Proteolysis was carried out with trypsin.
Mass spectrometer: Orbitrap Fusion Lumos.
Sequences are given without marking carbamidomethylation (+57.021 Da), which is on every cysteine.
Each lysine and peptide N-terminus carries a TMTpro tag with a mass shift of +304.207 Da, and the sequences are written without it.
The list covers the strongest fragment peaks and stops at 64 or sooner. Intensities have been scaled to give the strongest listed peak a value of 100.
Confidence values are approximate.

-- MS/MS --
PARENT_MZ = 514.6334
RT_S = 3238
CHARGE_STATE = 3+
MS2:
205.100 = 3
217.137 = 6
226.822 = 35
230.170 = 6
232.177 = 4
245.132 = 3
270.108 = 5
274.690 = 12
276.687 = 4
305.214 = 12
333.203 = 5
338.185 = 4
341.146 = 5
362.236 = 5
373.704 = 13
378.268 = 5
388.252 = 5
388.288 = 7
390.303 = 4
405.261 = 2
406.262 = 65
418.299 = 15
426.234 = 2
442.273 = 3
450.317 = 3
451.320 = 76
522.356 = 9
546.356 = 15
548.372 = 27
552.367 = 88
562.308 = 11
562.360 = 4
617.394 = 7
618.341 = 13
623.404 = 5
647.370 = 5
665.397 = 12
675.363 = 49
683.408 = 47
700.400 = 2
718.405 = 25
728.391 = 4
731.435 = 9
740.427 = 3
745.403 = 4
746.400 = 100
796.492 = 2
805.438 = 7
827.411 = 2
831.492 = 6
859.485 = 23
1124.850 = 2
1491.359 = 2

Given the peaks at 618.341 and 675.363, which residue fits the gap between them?
Between the peaks lies a gap of 57.022, matching glycine (G), for which the residue mass is 57.021.

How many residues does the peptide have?
Peptide length = 9 residues.

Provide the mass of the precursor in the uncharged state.
Result 1540.878 Da; calc: (m/z − 1.00728) × 3.

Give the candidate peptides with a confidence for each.
* TPN(+0.98)GAIMTK, 0.95

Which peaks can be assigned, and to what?
b5 at 746.400; y2 at 552.367; y1 at 451.320; b1 at 406.262; b4 at 675.363; y3 at 683.408; a5 at 718.405; b6 at 859.485; b3 at 618.341; y3-H2O at 665.397; whole tag at 305.214; a6 at 831.492; internal IM-CO at 217.137; y3-H2O 2+ at 333.203; a1 at 378.268; internal PN(+0.98)G at 270.108; a4 at 647.370; internal PN(+0.98)GA at 341.146; b5-H2O at 728.391; y2 2+ at 276.687; internal IM at 245.132; y4 at 796.492

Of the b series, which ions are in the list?
b1, b3, b4, b5 and b6.

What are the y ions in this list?
y1, y2, y3 and y4.

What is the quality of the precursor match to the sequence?
The m/z calculates to 514.6333, so the error is +0.2 ppm.

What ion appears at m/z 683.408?
m/z 683.408 is labelled y3, which refers to the last 3 residues (MTK), charge 1+.